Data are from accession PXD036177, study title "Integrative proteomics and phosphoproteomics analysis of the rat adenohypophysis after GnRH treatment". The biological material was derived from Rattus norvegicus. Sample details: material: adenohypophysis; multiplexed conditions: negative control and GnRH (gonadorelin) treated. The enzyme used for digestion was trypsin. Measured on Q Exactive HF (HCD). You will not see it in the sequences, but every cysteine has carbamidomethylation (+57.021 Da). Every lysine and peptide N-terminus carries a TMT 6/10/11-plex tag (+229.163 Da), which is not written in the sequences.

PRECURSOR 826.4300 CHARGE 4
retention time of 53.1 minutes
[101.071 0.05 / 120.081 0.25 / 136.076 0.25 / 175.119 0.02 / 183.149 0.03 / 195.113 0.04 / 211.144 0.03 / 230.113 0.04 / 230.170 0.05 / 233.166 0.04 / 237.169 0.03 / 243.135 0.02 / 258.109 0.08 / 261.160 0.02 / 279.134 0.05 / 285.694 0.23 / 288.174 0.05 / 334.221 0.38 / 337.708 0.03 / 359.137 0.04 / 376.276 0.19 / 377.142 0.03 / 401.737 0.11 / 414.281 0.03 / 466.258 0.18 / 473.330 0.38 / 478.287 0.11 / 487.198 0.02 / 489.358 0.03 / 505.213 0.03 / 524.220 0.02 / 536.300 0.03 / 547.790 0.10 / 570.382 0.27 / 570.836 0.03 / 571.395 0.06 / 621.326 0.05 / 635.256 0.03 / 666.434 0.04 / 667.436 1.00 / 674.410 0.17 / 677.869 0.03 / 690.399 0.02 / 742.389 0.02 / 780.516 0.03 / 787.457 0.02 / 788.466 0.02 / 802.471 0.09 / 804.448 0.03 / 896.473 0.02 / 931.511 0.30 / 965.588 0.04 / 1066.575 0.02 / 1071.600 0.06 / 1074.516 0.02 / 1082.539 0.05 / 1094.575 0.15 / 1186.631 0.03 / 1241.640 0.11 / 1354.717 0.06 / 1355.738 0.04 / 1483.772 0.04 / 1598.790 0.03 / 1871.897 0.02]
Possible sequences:
  TFPVQEYFLEDCIQM(+15.99)TQFIPPPK (confidence 99%)
Modified residues: oxidation on M15; Precursor error: +3.0 ppm; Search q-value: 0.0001; From protein: ATP-dependent RNA helicase A (Dhx9, A0A8I6ABZ7); Location: 570-592; Taxon: Rattus norvegicus; Measured neutral mass: 3301.691 Da
Assigned peaks:
m/z 101.07: immonium Q
m/z 120.08: immonium F
m/z 136.08: immonium Y
m/z 183.15: int. IP-CO
m/z 195.11: int. PP
m/z 211.14: int. IP
m/z 230.11: int. TQ
m/z 230.17: cleaved tag
m/z 233.17: int. FL-CO
m/z 237.17: y2++
m/z 243.14: int. LE
m/z 258.11: int. QE
m/z 261.16: int. FL
m/z 285.69: y3++
m/z 334.22: y4++
m/z 376.28: y1
m/z 473.33: y2
m/z 478.29: b2
m/z 524.22: int. M(+15.99)TQF
m/z 570.38: y3
m/z 667.44: y4
m/z 674.41: b4
m/z 780.52: y5
m/z 802.47: b5
m/z 931.51: b6
m/z 1066.58: a7
m/z 1094.58: b7
m/z 1241.64: b8
m/z 1354.72: b9
m/z 1483.77: b10
m/z 1598.79: b11
m/z 1871.90: b13